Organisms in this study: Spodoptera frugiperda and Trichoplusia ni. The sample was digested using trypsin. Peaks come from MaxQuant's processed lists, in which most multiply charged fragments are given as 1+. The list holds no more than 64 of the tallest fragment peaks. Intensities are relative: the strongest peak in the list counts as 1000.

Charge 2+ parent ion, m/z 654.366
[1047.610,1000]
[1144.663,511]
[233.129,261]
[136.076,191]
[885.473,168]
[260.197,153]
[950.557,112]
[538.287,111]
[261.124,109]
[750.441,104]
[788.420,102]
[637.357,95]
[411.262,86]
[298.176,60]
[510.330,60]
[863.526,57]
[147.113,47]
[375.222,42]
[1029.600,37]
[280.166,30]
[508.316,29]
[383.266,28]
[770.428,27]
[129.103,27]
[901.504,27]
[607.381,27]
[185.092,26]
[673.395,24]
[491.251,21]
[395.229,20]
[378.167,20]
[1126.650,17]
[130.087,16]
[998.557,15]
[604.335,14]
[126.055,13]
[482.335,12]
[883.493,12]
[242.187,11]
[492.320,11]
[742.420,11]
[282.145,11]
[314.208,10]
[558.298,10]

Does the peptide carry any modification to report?
No reportable modification.

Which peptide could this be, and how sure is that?
1. YPPSIIVYDLK: very high, 99%

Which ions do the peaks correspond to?
y1-H2O 129.103
y1-NH3 130.087
imm Y 136.076
y1 147.113
PS internal 185.092
a2 233.129
y2-H2O 242.187
y2 260.197
b2 261.124
PSI-H2O internal 280.166
PPS internal 282.145
PSI internal 298.176
SII internal 314.208
y3 375.222
VYD internal 378.167
PPSI internal 395.229
PSII internal 411.262
IVYD internal 491.251
PPSII internal 508.316
PSIIV internal 510.330
y4 538.287
b5 558.298
PPSIIV internal 607.381
y5 637.357
PSIIVY internal 673.395
y6 750.441
y7 863.526
y8 950.557
y9-H2O 1029.600
y9 1047.610
y10-H2O 1126.650
y10 1144.663

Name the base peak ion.
m/z 1047.610: y9, the last 9 residues (PSIIVYDLK), charge 1+.

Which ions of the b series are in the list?
b2 and b5.